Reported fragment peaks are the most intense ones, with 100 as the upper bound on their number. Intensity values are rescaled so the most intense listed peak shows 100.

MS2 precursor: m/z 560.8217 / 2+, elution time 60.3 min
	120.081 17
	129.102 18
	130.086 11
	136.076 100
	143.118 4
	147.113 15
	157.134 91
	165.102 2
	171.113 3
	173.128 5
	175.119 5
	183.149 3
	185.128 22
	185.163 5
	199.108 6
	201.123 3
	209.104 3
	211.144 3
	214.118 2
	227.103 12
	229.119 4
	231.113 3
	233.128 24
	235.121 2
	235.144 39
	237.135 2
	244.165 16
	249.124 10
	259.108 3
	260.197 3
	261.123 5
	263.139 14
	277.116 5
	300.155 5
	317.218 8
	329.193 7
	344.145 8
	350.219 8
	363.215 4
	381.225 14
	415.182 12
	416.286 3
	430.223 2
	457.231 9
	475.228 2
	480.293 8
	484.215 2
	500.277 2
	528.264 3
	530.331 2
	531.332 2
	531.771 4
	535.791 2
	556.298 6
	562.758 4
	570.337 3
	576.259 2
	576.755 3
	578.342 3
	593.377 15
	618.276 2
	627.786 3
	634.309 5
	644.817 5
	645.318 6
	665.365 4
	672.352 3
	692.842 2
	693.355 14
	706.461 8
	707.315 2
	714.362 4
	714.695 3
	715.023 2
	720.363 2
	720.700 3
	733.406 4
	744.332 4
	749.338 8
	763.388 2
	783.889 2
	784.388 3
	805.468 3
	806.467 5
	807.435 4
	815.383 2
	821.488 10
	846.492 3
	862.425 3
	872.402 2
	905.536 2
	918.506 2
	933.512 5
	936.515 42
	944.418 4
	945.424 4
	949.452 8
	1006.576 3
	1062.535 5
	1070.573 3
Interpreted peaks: 147.113 -> y1 +K; 244.165 -> y2 +P; 381.225 -> y3 +H; 480.293 -> y4 +V; 593.377 -> y5 +I; 706.461 -> y6 +I; 821.488 -> y7 +D; 936.515 -> y8 +D; 185.128 -> b2 +AI; 300.155 -> b3 +D; 415.182 -> b4 +D; 528.264 -> b5 +I; 129.102 -> y1-H2O; 130.086 -> y1-NH3; 363.215 -> y3-H2O; 918.506 -> y8-H2O; 157.134 -> a2; 344.145 -> int IDD; 350.219 -> int IVH; 457.231 -> int IDDI
Best hit: AIDDIIVHPK (99%)
Modifications: none | Elemental formula: C51H85N13O15 | Monoisotopic mass: 1119.6288 Da | Cleavages seen: 8 of 9 | Specificity: one end was not made by the enzyme

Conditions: The material is from Dicentrarchus labrax. Sample conditions: material: blood serum. The digestion used trypsin. MS/MS acquired on Orbitrap Exploris 480.